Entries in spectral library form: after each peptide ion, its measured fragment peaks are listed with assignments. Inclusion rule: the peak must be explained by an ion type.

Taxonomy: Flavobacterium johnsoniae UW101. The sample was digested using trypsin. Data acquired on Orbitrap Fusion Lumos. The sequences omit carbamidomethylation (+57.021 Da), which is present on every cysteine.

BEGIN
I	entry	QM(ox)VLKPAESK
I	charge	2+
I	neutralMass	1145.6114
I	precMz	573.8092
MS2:
129.101/3896 <y(1)-H2O>
130.085/648 <y(1)-NH3>
147.112/1603 <y(1)>
169.096/280 <PA internal>
212.102/577 <b(2)-CH4SO>
216.133/991 <y(2)-H2O>
234.144/5854 <y(2)>
242.185/811 <LK internal>
258.089/990 <b(2)-H2O>
259.073/2776 <b(2)-NH3>
276.100/1647 <b(2)>
298.138/1371 <PAE internal>
311.170/392 <b(3)-CH4SO>
345.175/742 <y(3)-H2O>
357.157/782 <b(3)-H2O>
358.141/3628 <b(3)-NH3>
363.186/777 <y(3)>
375.168/576 <b(3)>
385.170/743 <PAES internal>
426.233/1001 <KPAE internal>
434.222/631 <y(4)>
436.263/377 <y(8)++>
470.241/779 <b(4)-H2O>
471.226/720 <b(4)-NH3>
491.751/320 <b(9)-H2O++>
500.758/734 <b(9)++>
509.782/347 <y(9)++>
513.264/1405 <y(5)-H2O>
531.274/10000 <y(5)>
541.811/880 <precursor-CH4SO++>
564.805/7979 <precursor-H2O++>
565.302/8096 <precursor-NH3++>
598.336/712 <b(5)-H2O>
641.358/664 <y(6)-H2O>
659.369/3650 <y(6)>
772.451/2593 <y(7)>
849.477/316 <b(8)-CH4SO>
871.519/3157 <y(8)>
895.466/599 <b(8)-H2O>
896.455/590 <b(8)-NH3>
1000.509/285 <b(9)>
END
Reliability: 0.99

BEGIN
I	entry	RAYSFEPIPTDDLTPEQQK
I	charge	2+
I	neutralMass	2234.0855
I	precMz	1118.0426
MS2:
199.106/813 <PT internal>
227.101/2131 <EP internal>
257.123/984 <QQ internal>
257.159/1414 <y(2)-H2O>
258.143/2012 <y(2)-NH3>
275.170/1075 <y(2)>
314.132/453 <PTD internal>
355.159/3245 <PEQ internal>
385.217/2330 <y(3)-H2O>
386.201/3342 <y(3)-NH3>
403.227/1078 <y(3)>
429.159/2405 <PTDD internal>
456.206/465 <TPEQ internal>
483.217/1951 <PEQQ internal>
514.254/828 <y(4)-H2O>
532.269/558 <y(4)>
542.244/950 <PTDDL internal>
597.308/564 <a(5)>
612.295/1541 <y(5)-NH3>
625.303/767 <b(5)>
629.322/10000 <y(5)>
643.290/873 <PTDDLT internal>
726.353/2413 <a(6)>
730.369/1351 <y(6)>
737.323/880 <b(6)-NH3>
754.347/5259 <b(6)>
843.453/836 <y(7)>
851.395/871 <b(7)>
936.487/8604 <a(8)>
947.459/849 <b(8)-NH3>
958.477/727 <y(8)>
964.482/8140 <b(8)>
1109.535/533 <precursor-NH3++>
1162.588/443 <b(10)>
1260.582/684 <b(11)-NH3>
1271.602/1581 <y(11)>
1277.607/3892 <b(11)>
1375.608/1131 <b(12)-NH3>
1392.634/7559 <b(12)>
1505.722/857 <b(13)>
1506.720/862 <b(13) isotope>
1578.768/3691 <a(14)>
1588.754/2242 <b(14)-H2O>
1606.764/2369 <b(14)>
1804.867/600 <a(16)>
1805.876/780 <a(16) isotope>
1832.853/765 <b(16)>
END
Reliability: 0.99